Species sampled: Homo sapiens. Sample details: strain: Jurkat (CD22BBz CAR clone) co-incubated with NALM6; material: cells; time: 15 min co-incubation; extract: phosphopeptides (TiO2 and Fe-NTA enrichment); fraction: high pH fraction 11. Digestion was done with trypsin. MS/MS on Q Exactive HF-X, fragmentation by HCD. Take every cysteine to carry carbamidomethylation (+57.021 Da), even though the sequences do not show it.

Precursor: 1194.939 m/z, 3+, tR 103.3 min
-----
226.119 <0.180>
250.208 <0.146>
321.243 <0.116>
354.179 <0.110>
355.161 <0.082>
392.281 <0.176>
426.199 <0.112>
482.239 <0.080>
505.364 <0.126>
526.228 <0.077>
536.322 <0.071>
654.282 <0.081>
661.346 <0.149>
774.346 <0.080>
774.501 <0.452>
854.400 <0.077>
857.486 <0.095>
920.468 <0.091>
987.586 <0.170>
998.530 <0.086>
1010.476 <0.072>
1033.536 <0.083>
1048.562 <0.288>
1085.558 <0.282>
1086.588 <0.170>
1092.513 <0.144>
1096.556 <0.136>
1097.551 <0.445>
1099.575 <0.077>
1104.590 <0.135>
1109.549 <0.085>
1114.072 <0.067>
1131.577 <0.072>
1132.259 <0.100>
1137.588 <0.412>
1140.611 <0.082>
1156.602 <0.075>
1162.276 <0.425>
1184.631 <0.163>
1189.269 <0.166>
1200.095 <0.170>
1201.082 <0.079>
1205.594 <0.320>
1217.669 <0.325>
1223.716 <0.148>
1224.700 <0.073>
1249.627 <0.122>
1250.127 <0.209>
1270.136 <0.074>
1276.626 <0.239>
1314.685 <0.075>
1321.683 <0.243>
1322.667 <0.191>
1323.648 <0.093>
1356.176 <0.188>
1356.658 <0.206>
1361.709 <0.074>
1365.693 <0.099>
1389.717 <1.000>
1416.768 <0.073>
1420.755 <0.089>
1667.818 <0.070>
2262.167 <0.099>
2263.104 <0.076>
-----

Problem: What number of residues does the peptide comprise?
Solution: Peptide length = 34 residues.

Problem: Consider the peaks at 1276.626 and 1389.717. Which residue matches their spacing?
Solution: They sit 113.091 apart, and that matches leucine or isoleucine (L/I) (residue mass 113.084).

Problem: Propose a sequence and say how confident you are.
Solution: GDPQQQSITHIAIPQEAYNAVHVSGS[+79.9663]PTALAAVK[+4.0251]
Estimated confidence: very strong

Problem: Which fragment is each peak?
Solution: 226.119 = internal PQ, 250.208 = y2, 321.243 = y3, 354.179 = internal PQQ, 355.161 = internal PQE, 392.281 = y4, 426.199 = internal PQEA, 482.239 = internal PQQQ, 505.364 = y5, 526.228 = b5, 654.282 = b6, 661.346 = y13(2+), 774.501 = y8, 854.400 = b8, 920.468 = y18(2+), 987.586 = y11-H3PO4, 998.530 = y10, 1048.562 = y21-H3PO4(2+), 1085.558 = y11, 1092.513 = b10, 1097.551 = y21(2+), 1131.577 = b21(2+), 1137.588 = y32(3+), 1140.611 = y23-H3PO4(2+), 1162.276 = p-H3PO4(3+), 1184.631 = y12, 1189.269 = p-NH3(3+), 1200.095 = b22(2+), 1205.594 = b11, 1223.716 = y13-H3PO4, 1249.627 = b23(2+), 1250.127 = b23(2+)+i, 1276.626 = b12, 1314.685 = y25(2+), 1321.683 = y13, 1356.176 = b26-H3PO4(2+), 1389.717 = b13, 1420.755 = y14